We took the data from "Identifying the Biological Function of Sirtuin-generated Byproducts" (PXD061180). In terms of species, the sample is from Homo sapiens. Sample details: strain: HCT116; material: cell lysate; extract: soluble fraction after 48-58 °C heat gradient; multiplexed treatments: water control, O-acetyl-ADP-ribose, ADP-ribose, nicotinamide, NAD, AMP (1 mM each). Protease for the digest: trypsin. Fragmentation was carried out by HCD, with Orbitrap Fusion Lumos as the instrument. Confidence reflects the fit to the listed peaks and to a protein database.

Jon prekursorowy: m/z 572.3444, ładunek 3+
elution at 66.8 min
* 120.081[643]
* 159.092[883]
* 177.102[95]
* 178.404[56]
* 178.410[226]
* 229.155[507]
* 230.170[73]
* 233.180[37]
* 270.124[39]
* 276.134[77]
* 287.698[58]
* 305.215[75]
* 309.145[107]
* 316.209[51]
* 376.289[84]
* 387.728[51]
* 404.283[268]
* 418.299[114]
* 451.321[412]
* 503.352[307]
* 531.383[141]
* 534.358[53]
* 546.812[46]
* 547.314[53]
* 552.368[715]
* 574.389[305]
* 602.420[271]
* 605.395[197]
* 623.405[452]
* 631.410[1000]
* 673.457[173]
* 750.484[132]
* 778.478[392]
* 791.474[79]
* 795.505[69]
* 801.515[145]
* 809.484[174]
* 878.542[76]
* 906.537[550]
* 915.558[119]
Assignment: [+304.2071]-VVAGFQWATK[+304.2071] (99%)
Modified residues: a TMTpro tag on the N-terminus and a TMTpro tag on K10; Chemical formula: C69[13C]14H129N15[15N]4O19; Precursor error: +2.9 ppm; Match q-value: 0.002; Species: Homo sapiens; Measured neutral mass: 1714.011 Da; Specificity: one end was not made by the enzyme; Order not shown by the fragments: none
Annotation: [(451.321, "y1 +K[+304.2071]"), (552.368, "y2 +T"), (623.405, "y3 +A"), (809.484, "y4 +W"), (404.283, "b1 +[+304.2071]-V"), (503.352, "b2 +V"), (574.389, "b3 +A"), (631.410, "b4 +G"), (778.478, "b5 +F"), (906.537, "b6 +Q"), (534.358, "y2-H2O"), (605.395, "y3-H2O"), (791.474, "y4-H2O"), (376.289, "a1"), (750.484, "a5"), (878.542, "a6"), (276.134, "int. FQ"), (120.081, "imm F"), (159.092, "imm W"), (305.215, "tag ion")]